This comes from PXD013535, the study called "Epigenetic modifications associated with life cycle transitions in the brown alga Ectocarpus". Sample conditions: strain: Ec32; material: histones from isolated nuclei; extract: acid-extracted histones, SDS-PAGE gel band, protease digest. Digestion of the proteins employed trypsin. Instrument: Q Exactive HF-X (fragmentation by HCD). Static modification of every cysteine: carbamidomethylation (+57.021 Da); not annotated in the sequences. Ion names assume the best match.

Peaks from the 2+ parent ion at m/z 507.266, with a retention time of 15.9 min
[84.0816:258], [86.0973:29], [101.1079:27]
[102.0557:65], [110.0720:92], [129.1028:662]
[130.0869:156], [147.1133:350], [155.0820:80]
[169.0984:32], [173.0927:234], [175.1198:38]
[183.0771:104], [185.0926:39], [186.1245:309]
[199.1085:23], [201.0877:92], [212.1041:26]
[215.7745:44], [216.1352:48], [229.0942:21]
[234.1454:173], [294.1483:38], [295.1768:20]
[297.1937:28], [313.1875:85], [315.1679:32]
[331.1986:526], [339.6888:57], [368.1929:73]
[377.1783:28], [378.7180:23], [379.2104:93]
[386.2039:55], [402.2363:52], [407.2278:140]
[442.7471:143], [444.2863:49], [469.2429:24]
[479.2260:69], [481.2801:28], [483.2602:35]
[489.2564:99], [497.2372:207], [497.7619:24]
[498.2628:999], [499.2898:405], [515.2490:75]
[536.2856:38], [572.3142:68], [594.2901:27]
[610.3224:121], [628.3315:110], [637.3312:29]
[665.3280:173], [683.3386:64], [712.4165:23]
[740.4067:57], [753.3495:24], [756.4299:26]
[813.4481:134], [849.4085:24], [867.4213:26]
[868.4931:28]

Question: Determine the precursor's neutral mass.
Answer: Computed: 1012.517 Da. Method: (m/z − 1.00728) × 2.

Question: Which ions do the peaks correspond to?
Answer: y1 at 147.1133, y2 at 234.1454, y3 at 331.1986, y4 at 402.2363, y5 at 499.2898, y6 at 628.3315, y7 at 756.4299, y7++ at 378.7180, y8 at 813.4481, y8++ at 407.2278, y9++ at 442.7471, b2 at 201.0877, b4 at 386.2039, b5 at 515.2490, b7 at 683.3386, b9 at 867.4213, y1-H2O at 129.1028, y1-NH3 at 130.0869, y2-H2O at 216.1352, y3-H2O at 313.1875, y5-H2O at 481.2801, y6-H2O at 610.3224, b2-H2O at 183.0771, b4-H2O at 368.1929, b5-H2O at 497.2372, b6-H2O at 594.2901, b7-H2O at 665.3280, b9-H2O at 849.4085, a1 at 102.0557, a2 at 173.0927, p-H2O++ at 498.2628, PA internal at 169.0984, PS internal at 185.0926, GK internal at 186.1245, GKE internal at 315.1679, immonium K-NH3 at 84.0816, immonium K at 101.1079

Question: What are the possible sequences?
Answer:
- EAGKEPAPSK, probability 0.99

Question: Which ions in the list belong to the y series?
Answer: y1, y2, y3, y4, y5, y6, y7, y8 and y9.